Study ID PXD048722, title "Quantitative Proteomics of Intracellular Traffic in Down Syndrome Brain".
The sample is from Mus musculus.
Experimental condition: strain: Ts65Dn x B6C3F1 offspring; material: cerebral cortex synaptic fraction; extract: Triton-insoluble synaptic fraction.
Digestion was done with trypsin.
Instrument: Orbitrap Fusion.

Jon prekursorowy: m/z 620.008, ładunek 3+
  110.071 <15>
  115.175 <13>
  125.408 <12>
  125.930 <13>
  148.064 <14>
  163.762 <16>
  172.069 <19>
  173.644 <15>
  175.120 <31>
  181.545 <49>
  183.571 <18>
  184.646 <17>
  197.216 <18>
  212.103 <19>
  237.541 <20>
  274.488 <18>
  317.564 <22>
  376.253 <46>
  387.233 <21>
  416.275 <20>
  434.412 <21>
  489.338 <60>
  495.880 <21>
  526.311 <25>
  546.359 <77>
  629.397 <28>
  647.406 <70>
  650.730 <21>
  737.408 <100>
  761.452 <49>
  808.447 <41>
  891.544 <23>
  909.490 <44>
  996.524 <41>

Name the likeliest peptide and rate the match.
1. [TMTpro]-ALGTNTSTAPNHTLR, 99%

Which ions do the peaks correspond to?
m/z 175.120: y1
m/z 526.311: y4
m/z 737.408: y6
m/z 808.447: y7
m/z 909.490: y8
m/z 996.524: y9
m/z 376.253: b1
m/z 489.338: b2
m/z 546.359: b3
m/z 647.406: b4
m/z 761.452: b5
m/z 629.397: b4-H2O
m/z 212.103: int PN
m/z 110.071: Imm-H

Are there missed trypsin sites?
No.